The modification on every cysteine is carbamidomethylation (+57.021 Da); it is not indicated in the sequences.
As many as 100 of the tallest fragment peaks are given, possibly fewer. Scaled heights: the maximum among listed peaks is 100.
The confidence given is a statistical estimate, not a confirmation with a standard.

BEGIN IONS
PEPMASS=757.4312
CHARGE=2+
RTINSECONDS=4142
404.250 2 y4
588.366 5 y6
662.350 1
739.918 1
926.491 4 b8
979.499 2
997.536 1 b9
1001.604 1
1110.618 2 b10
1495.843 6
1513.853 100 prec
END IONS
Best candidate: EVERVVVDALSGLK
P(correct): 60%

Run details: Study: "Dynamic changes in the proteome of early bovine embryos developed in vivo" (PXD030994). The sample under study is from Bos taurus. For digestion, trypsin was used. Instrument of acquisition: timsTOF Pro.